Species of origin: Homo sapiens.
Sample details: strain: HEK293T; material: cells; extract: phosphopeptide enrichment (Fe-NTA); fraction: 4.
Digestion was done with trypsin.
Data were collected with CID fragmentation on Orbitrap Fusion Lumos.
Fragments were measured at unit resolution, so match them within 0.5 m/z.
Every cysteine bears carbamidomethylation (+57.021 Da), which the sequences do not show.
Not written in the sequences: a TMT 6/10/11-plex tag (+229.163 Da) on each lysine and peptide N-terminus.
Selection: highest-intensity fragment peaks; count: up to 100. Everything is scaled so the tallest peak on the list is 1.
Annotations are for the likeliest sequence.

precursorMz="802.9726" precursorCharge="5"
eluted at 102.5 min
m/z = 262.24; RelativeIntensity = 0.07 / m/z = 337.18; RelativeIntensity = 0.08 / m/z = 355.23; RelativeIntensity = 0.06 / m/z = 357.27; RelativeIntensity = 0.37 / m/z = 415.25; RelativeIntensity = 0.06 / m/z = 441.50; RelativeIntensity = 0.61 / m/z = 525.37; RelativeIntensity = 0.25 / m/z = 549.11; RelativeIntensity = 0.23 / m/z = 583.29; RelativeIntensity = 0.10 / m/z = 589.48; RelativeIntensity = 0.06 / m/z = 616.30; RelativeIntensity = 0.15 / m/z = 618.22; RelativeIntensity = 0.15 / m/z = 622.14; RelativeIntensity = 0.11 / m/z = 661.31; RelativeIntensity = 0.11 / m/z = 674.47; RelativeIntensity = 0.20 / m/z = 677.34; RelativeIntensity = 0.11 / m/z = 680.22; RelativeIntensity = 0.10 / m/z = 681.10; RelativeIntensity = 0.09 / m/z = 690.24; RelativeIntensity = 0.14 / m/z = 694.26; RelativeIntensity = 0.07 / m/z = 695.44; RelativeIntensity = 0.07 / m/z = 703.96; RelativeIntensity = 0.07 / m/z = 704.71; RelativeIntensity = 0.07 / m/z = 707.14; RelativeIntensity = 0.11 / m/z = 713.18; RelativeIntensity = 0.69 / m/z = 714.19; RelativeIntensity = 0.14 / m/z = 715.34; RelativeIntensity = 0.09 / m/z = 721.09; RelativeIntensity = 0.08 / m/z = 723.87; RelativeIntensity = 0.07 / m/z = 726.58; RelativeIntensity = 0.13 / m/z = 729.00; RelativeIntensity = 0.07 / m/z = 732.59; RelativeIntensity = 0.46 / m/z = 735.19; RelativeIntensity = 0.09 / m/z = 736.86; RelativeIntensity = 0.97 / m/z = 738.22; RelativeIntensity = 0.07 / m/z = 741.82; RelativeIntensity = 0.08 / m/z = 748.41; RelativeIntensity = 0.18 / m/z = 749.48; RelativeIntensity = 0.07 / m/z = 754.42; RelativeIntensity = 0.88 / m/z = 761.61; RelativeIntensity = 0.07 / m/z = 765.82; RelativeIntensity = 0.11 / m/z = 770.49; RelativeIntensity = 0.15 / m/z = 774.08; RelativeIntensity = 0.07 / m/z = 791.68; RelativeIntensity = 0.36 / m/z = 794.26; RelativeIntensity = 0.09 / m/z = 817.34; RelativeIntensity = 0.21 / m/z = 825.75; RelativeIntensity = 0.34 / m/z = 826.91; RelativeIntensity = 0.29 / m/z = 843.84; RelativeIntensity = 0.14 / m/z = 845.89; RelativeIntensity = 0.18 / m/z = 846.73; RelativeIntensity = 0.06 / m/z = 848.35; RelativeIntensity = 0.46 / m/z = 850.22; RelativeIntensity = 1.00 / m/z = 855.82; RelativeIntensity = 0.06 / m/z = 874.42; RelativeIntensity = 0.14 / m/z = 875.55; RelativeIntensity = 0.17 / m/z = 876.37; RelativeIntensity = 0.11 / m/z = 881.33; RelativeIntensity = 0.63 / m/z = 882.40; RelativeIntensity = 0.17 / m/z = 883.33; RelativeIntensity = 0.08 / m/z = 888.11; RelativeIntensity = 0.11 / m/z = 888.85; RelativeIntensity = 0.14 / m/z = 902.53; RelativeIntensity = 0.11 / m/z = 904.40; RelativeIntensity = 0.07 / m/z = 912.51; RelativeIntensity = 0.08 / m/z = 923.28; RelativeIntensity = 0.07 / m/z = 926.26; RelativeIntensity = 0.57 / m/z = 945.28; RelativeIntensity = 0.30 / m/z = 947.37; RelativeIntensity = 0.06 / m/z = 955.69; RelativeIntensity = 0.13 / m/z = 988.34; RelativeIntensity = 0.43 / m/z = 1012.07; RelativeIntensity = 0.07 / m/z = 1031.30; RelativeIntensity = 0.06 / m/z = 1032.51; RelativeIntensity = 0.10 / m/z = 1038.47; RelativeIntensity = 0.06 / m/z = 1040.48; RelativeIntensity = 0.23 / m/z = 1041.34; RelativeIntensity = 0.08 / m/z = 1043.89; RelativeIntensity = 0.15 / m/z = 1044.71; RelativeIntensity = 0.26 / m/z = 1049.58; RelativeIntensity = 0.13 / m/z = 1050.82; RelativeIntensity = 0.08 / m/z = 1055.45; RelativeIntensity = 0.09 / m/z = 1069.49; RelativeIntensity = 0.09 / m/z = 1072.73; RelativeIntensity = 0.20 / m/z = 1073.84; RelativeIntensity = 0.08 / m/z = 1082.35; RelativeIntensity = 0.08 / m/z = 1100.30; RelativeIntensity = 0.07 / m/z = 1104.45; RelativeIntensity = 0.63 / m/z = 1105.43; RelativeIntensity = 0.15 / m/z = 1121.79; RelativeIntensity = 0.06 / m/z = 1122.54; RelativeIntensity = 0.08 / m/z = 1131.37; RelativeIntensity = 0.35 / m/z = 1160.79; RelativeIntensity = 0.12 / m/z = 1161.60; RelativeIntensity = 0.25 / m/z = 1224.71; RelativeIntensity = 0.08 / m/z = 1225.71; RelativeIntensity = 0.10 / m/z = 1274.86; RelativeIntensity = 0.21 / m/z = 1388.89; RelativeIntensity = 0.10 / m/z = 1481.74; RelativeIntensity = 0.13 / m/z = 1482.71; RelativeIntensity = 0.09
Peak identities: 262.24 -> y2; 357.27 -> y7 2+; 441.50 -> y9 2+; 525.37 -> y11 2+; 616.30 -> y6; 695.44 -> y7-H2O; 713.18 -> y7; 714.19 -> y7 isotope; 732.59 -> y15 2+; 741.82 -> b12 2+; 845.89 -> y17 2+; 881.33 -> y9; 882.40 -> y9 isotope; 902.53 -> y18 2+; 1032.51 -> y11-NH3; 1040.48 -> b17 2+; 1049.58 -> y11; 1055.45 -> b19-H3PO4 2+; 1104.45 -> b19 2+; 1274.86 -> b22 2+ or b10; 1388.89 -> b24 2+; 1481.74 -> b26 2+
Peptide call: APEGDDFLSLHAES[Phospho]DGEGALQVDLGEPAPAPPAADSR, probability 0.95
Precursor mass error: -3.9 ppm; Intensity explained: 30%; Bond coverage: 11 of 36; Measured neutral mass: 4009.827 Da; Residues whose order the peaks leave open: A1-A12, E13-E17, G18-A19, Q21-V22, D23-L24, G25-E26, P27-A28, P29-A30, P32-D35, S36-R37